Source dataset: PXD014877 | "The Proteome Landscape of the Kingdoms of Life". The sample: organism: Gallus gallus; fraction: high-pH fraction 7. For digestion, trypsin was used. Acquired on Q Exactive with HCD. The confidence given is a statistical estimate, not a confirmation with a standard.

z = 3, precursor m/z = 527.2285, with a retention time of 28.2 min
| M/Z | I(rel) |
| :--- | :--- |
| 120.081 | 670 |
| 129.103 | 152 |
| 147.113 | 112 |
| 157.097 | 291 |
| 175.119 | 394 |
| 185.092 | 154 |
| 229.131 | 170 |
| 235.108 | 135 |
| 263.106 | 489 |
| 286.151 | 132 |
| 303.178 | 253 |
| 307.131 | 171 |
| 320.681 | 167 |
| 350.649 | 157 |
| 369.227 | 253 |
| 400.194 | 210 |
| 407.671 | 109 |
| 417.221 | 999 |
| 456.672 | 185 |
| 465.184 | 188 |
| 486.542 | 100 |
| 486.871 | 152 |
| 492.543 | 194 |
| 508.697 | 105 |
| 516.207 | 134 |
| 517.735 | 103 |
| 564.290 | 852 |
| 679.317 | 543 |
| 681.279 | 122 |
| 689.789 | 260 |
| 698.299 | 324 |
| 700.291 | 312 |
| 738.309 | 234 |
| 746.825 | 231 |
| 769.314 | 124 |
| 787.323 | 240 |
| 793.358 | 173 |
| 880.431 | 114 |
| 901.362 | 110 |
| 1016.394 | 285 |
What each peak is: 175.119 is y_1, 303.178 is y_2, 417.221 is y_3, 564.290 is y_4, 679.317 is y_5, 793.358 is y_6, 698.299 is y_11^2, 746.825 is y_12^2, 185.092 is b_2, 700.291 is b_6, 350.649 is b_6^2, 787.323 is b_7, 901.362 is b_8, 1016.394 is b_9, 508.697 is b_9^2, 286.151 is y_2-NH3, 400.194 is y_3-NH3, 689.789 is y_11-NH3^2, 738.309 is y_12-NH3^2, 769.314 is b_7-H2O, 157.097 is a_2, 516.207 is internal DRED, 120.081 is immonium F
What it could be:
* SPDREDSNDFNQR, 99%
PTMs: none
Chemical formula: C62H94N22O27
Share of listed intensity explained: 71%
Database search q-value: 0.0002
Species: Gallus gallus
Observed mass: 1578.664 Da
Order not shown by the fragments: D3-D6